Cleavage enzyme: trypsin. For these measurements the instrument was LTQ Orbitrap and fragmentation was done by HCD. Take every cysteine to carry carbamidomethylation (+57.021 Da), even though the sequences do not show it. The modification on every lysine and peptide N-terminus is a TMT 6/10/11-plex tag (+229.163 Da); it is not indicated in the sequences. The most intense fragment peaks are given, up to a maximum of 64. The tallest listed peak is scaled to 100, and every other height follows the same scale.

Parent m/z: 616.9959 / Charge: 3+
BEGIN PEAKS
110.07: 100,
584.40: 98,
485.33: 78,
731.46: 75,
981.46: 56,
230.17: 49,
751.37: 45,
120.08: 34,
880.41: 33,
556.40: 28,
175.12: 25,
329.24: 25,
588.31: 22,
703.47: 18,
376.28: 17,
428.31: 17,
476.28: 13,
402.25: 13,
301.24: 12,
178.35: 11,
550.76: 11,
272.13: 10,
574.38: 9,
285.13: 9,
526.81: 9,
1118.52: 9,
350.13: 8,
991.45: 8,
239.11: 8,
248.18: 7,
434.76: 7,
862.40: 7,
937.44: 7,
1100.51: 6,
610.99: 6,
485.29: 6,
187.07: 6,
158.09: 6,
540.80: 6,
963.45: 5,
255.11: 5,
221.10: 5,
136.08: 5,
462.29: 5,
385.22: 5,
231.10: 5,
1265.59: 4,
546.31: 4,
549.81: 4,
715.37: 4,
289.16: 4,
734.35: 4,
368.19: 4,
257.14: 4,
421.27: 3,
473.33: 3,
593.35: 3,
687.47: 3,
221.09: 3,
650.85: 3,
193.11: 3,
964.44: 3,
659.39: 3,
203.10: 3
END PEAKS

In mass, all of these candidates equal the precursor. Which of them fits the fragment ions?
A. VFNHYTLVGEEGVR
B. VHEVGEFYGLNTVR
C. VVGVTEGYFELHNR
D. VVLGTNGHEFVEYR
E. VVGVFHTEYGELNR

E fits best. The b and y ion matches total 2 for A, 3 for B, 7 for C, 3 for D and 17 for E.

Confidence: 0.99
Fragment matches:
175.12 y1
289.16 y2
402.25 y3
588.31 y5
751.37 y6
880.41 y7
981.46 y8
1118.52 y9
1265.59 y10
329.24 b1
428.31 b2
485.33 b3
584.40 b4
731.46 b5
434.76 b6(2+)
485.29 b7(2+)
549.81 b8(2+)
158.09 y1-NH3
272.13 y2-NH3
385.22 y3-NH3
257.14 y4-H2O(2+)
734.35 y6-NH3
862.40 y7-H2O
963.45 y8-H2O
964.44 y8-NH3
1100.51 y9-H2O
550.76 y9-H2O(2+)
476.28 b7-H2O(2+)
540.80 b8-H2O(2+)
650.85 b10-H2O(2+)
715.37 b11-H2O(2+)
301.24 a1
556.40 a4
703.47 a5
610.99 parent-H2O(3+)
187.07 internal GE
203.10 internal TE-CO
221.09 internal YG
221.10 internal HT-H2O
231.10 internal TE
239.11 internal HT
285.13 internal FH
350.13 internal EYG
110.07 H immonium
120.08 F immonium
136.08 Y immonium
230.17 intact tag